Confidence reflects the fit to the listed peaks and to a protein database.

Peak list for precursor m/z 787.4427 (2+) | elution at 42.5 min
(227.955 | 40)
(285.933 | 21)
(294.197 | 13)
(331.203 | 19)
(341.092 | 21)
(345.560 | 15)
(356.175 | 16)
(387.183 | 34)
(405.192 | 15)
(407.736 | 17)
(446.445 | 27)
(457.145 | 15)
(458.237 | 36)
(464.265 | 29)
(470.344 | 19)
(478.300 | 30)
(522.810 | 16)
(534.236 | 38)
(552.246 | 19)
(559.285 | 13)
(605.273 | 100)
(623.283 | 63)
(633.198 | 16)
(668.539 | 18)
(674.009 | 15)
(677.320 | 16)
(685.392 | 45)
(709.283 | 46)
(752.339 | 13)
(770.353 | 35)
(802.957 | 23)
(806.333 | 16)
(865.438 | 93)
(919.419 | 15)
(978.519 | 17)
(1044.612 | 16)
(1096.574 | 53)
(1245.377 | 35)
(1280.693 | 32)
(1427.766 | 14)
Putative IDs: {"GFPLDRPVVDALFK": "moderate"}
Matched peaks:
(227.955 | 40) [unknown]
(285.933 | 21) [unknown]
(294.197 | 13) [unknown]
(331.203 | 19) [unknown]
(341.092 | 21) [unknown]
(345.560 | 15) [unknown]
(356.175 | 16) [unknown]
(387.183 | 34) [unknown]
(405.192 | 15) [unknown]
(407.736 | 17) [unknown]
(446.445 | 27) [unknown]
(457.145 | 15) [unknown]
(458.237 | 36) [unknown]
(464.265 | 29) [unknown]
(470.344 | 19) [unknown]
(478.300 | 30) [y4]
(522.810 | 16) [y9^2+]
(534.236 | 38) [unknown]
(552.246 | 19) [unknown]
(559.285 | 13) [unknown]
(605.273 | 100) [unknown]
(623.283 | 63) [unknown]
(633.198 | 16) [unknown]
(668.539 | 18) [unknown]
(674.009 | 15) [unknown]
(677.320 | 16) [unknown]
(685.392 | 45) [y12^2+]
(709.283 | 46) [unknown]
(752.339 | 13) [unknown]
(770.353 | 35) [unknown]
(802.957 | 23) [unknown]
(806.333 | 16) [unknown]
(865.438 | 93) [unknown]
(919.419 | 15) [unknown]
(978.519 | 17) [unknown]
(1044.612 | 16) [y9]
(1096.574 | 53) [b10]
(1245.377 | 35) [unknown]
(1280.693 | 32) [b12]
(1427.766 | 14) [b13]

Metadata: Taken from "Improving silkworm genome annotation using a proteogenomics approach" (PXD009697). Material from Bombyx mori was analysed. The protease used was trypsin. Tandem mass spectra were obtained on LTQ Orbitrap.